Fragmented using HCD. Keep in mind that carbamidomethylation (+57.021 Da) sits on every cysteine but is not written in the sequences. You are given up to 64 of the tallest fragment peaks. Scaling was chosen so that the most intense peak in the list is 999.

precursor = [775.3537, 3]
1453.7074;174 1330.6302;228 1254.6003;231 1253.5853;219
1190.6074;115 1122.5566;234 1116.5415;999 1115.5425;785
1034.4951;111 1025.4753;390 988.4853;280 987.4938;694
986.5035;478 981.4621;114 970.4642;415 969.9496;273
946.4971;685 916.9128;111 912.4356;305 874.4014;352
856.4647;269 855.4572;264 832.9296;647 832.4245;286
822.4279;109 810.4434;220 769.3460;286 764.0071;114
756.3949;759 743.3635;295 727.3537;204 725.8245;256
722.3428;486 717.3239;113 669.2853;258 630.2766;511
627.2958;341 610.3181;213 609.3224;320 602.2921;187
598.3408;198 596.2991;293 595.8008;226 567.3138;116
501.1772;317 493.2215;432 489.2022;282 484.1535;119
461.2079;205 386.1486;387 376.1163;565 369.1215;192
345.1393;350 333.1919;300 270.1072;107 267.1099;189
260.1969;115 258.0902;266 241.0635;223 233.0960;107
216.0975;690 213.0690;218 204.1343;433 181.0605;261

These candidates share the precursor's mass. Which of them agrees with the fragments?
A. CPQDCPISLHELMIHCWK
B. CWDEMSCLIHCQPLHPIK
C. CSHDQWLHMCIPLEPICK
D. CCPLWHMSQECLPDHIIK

A (CPQDCPISLHELMIHCWK).

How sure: 99%
Ion assignments: 1116.5415 -> y(8)+, 987.4938 -> y(7)+, 630.2766 -> y(4)+, 493.2215 -> y(3)+, 970.4642 -> y(7)-NH3+, 1025.4753 -> y(16)-NH3++, 386.1486 -> b(3)+, 874.4014 -> y(6)+, 627.2958 -> y(9)++, 501.1772 -> b(4)+, 912.4356 -> y(14)++, 333.1919 -> y(2)+, 743.3635 -> y(5)+, 769.3460 -> parent-H2O+++, 832.4245 -> y(13)++, 969.9496 -> y(15)++, 258.0902 -> b(2)+, 669.2853 -> b(11)++, 725.8245 -> b(12)++, 1253.5853 -> y(9)+, 727.3537 -> y(11)++, 369.1215 -> b(3)-NH3+, 267.1099 -> internal HE, 1453.7074 -> y(11)+, 484.1535 -> b(4)-NH3+, 717.3239 -> b(12)-NH3++